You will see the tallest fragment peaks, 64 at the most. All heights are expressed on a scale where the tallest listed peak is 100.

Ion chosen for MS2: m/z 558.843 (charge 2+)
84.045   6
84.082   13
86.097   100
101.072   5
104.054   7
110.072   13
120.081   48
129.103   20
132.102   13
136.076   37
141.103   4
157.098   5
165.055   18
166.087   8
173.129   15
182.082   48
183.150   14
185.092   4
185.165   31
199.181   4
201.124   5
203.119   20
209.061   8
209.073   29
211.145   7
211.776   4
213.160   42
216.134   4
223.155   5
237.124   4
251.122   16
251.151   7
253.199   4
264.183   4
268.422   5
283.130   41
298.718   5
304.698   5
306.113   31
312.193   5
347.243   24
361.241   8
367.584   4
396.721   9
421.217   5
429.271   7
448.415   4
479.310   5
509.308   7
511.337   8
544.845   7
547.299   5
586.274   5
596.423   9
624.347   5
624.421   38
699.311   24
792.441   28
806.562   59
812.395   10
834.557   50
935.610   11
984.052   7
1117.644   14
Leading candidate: ILRQLPITY - 99%
Share of listed intensity explained: 42%
Bonds covered: 5 of 8
Protein match: Polyhomeotic-like protein 3 (PHC3, Q8NDX5)
Position in protein: 852-860
Order taken from the database: I1-Q4
Annotation:
84.045	Q-NH3 immonium
86.097	L/I immonium
101.072	Q immonium
136.076	Y immonium
182.082	y1
199.181	a2
283.130	y2
312.193	internal PIT
361.241	b6 2+
511.337	b4
596.423	a5
624.421	b5
806.562	a7
834.557	b7
935.610	b8

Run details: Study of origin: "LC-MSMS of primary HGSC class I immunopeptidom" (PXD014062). The analysed material came from Homo sapiens. The sample: material: ovarian tumor tissue; clinical group: high-grade serous ovarian carcinoma; extract: MHC class I immunoprecipitated peptides (W6/32). Protease digestion: not performed. The measurements were made on Q Exactive HF.